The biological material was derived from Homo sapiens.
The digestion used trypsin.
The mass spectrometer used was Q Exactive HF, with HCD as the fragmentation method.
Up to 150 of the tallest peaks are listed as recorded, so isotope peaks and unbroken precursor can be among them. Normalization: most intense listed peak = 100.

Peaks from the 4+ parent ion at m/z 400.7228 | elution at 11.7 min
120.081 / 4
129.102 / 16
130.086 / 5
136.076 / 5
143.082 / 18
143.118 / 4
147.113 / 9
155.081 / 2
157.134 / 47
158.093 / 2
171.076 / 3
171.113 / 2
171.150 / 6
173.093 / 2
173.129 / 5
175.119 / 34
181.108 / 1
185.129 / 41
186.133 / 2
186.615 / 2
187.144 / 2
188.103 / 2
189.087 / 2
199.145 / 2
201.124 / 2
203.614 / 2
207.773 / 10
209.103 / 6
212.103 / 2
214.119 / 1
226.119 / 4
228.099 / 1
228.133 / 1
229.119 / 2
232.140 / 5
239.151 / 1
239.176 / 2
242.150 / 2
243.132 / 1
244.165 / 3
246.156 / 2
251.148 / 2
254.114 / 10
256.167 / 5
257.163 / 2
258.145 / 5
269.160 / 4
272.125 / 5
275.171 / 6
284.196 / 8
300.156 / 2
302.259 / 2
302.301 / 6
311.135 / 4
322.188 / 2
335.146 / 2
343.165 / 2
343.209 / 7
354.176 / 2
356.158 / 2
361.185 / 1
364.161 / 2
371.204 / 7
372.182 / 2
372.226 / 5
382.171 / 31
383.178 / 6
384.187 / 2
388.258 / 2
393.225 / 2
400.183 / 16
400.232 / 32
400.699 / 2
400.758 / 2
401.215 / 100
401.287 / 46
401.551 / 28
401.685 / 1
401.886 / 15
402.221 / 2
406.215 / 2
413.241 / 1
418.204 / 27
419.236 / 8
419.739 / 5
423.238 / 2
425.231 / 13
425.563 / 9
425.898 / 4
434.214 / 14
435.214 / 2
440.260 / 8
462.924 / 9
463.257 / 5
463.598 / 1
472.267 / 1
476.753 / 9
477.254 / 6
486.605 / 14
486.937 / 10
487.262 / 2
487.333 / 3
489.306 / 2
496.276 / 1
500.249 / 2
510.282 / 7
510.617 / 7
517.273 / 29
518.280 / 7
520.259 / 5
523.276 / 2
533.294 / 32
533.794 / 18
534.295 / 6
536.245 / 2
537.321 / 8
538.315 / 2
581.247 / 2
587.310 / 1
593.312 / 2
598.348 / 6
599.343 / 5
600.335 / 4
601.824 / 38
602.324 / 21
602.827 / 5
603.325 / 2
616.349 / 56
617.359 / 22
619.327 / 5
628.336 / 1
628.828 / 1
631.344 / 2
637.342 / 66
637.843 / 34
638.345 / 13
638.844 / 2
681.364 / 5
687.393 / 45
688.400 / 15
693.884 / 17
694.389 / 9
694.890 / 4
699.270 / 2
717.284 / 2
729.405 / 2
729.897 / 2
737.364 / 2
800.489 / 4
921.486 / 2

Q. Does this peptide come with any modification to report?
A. No.

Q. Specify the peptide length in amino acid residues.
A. The peptide has 16 residues.

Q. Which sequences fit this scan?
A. AAALAHLDRGSPPPAR
Est. probability: 0.99

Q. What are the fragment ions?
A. {"143.082": "b2+", "158.093": "y1-NH3+", "175.119": "y1+", "214.119": "b3+", "246.156": "y2+", "256.167": "int. AAL", "269.160": "y5++", "322.188": "int. LAH", "343.209": "y3+", "393.225": "int. ALAH", "419.236": "y8++", "419.739": "y8++ 13C", "423.238": "y4-NH3+", "425.231": "y12+++", "425.563": "y12+++ 13C", "425.898": "y12+++ 13C2", "440.260": "y4+", "462.924": "y13+++", "463.257": "y13+++ 13C", "476.753": "y9++", "477.254": "y9++ 13C", "486.605": "y14+++", "486.937": "y14+++ 13C", "510.282": "y15+++", "510.617": "y15+++ 13C", "523.276": "b11-H2O++", "533.294": "y10++", "533.794": "y10++ 13C", "534.295": "y10++ 13C2", "593.312": "y11-NH3++", "601.824": "y11++", "602.324": "y11++ 13C", "602.827": "y11++ 13C2", "603.325": "y11++ 13C3", "628.336": "y12-H2O++", "628.828": "y12-NH3++", "637.342": "y12++", "637.843": "y12++ 13C", "638.345": "y12++ 13C2", "638.844": "y12++ 13C3", "681.364": "y7+", "693.884": "y13++", "694.389": "y13++ 13C", "694.890": "y13++ 13C2", "729.405": "y14++"}

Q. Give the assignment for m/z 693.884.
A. m/z 693.884 is y13++: the last 13 residues (LAHLDRGSPPPAR), charge 2+.

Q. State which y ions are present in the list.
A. y1, y2, y3, y4, y5, y7, y8, y9, y10, y11, y12, y13, y14 and y15.